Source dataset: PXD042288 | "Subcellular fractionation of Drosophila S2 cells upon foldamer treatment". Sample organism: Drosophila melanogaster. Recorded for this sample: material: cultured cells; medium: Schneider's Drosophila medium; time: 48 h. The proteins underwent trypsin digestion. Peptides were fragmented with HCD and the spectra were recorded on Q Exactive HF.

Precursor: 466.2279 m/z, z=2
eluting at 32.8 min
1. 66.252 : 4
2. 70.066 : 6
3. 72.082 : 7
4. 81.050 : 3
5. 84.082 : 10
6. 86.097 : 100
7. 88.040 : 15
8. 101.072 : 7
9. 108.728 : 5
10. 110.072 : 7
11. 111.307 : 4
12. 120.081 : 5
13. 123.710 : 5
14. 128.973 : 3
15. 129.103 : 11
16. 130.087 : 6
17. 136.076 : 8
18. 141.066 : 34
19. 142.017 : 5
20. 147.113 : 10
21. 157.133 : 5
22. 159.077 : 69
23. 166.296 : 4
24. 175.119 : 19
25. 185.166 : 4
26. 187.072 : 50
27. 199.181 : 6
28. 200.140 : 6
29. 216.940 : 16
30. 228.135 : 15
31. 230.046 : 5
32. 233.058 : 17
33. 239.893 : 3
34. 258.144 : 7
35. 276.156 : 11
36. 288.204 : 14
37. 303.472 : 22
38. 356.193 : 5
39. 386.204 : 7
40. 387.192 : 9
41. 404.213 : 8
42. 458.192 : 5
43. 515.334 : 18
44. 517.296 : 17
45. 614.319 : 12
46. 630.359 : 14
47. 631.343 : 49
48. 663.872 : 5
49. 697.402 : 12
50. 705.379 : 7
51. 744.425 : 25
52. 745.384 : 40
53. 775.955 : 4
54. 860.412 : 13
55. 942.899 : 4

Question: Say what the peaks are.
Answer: 86.10 immonium L/I, 88.04 immonium D, 159.08 a2, 175.12 y1, 187.07 b2, 200.14 NL-CO internal, 228.14 NL internal, 288.20 y2, 458.19 DDNL internal, 515.33 y4, 630.36 y5, 745.38 y6, 860.41 y7

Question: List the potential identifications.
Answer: ADDDNLLR (almost certain)
Probably co-isolated: DALNLQEK [z=2] - 147.11 y1, 276.16 y2, 404.21 y3, 517.30 y4, 631.34 y5, 744.43 y6